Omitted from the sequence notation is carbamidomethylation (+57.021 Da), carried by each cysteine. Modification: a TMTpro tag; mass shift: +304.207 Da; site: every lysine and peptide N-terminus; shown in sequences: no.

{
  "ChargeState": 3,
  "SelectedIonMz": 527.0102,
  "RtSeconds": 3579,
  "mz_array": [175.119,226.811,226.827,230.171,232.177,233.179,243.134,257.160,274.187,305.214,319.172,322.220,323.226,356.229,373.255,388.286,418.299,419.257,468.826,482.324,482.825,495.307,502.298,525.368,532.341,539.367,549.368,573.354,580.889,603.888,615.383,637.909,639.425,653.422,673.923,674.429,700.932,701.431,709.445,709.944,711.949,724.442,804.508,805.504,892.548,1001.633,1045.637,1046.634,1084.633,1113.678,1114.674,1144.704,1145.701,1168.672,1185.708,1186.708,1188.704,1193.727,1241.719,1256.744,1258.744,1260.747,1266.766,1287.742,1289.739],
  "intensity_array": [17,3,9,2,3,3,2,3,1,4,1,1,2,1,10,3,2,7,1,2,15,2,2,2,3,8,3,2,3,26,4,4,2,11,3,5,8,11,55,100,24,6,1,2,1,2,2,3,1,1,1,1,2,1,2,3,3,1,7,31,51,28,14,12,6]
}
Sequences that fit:
1) NLKIEVVR: 0.99
Mods: only the fixed ones
Formula: C59[13C]14H129N15[15N]4O18
Precursor error: -1.7 ppm
Explained intensity: 21%
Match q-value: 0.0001
Stretches of unproven order: none
Ions assigned:
175.119 y1
274.187 y2
373.255 y3
502.298 y4
615.383 y5
580.889 y7²⁺
419.257 b1
532.341 b2
482.825 b3²⁺
539.367 b4²⁺
603.888 b5²⁺
653.422 b6²⁺
257.160 y2-NH3
356.229 y3-NH3
305.214 whole tag

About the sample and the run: Cleavage enzyme: trypsin. MS instrument: Orbitrap Fusion Lumos.